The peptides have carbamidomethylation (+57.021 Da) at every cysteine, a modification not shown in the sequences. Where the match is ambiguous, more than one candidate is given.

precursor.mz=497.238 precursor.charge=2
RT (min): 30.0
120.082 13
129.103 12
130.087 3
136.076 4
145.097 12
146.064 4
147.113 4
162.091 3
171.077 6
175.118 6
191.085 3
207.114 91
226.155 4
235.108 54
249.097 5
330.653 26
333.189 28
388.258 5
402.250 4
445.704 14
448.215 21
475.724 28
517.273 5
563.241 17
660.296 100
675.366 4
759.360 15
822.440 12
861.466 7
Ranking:
1. SFVPDDTGR: 99%
PTMs: none
Formula: C42H64N12O16
Monoisotopic mass: 992.4563 Da
Source protein: histidine kinase (bvrS, Q57AG8)
Organism: Brucella abortus
Fragment ions: 175.118 is y1, 333.189 is y3, 448.215 is y4, 563.241 is y5, 660.296 is y6, 330.653 is y6++, 759.360 is y7, 235.108 is b2, 207.114 is a2, 120.082 is imm. F

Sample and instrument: The sample was sourced from Brucella abortus. Conditions of this sample: strain: 104-M; material: cells. Protease: trypsin. The data come from Q Exactive.